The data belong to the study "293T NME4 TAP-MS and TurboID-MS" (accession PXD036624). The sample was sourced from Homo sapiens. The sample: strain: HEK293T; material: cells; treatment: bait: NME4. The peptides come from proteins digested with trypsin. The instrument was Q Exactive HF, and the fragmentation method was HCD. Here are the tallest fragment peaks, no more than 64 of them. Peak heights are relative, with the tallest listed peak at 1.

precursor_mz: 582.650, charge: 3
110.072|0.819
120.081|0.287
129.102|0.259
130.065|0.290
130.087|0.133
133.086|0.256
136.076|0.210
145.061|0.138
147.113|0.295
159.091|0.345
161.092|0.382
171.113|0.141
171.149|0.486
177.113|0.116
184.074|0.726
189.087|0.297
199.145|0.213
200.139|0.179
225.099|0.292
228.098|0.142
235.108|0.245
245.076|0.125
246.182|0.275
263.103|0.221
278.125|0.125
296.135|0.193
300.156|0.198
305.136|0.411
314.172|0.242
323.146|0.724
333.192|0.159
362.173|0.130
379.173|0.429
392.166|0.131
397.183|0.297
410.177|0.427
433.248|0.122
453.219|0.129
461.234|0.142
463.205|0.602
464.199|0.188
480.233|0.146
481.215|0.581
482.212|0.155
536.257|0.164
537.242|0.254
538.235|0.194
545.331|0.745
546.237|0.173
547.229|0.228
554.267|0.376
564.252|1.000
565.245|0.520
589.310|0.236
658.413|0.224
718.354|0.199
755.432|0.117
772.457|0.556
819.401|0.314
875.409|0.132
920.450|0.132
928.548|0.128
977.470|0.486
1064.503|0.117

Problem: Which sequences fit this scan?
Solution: VVDFIDEGVNIGLEVK
ID confidence: confident

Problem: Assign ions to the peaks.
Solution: y5 = 545.33 | y7 = 772.46 | a2 = 171.15 | y1 = 147.11 | imm. F = 120.08 | y2 = 246.18 | y1-H2O = 129.10 | b3 = 314.17 | y6 = 658.41 | b2 = 199.15 | int(GLE) = 300.16 | y1-NH3 = 130.09 | b8 = 875.41 | int(VDF) = 362.17 | y9 = 928.55 | y7-NH3 = 755.43

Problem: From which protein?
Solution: Serine hydroxymethyltransferase, mitochondrial (SHMT2, P34897), residues 444 to 459.

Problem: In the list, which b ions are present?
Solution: b2, b3 and b8.

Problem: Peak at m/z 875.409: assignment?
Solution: m/z: 875.409 | Ion: b8 | Description: the first 8 residues (VVDFIDEG), charge 1+

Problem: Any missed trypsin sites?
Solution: No missed sites.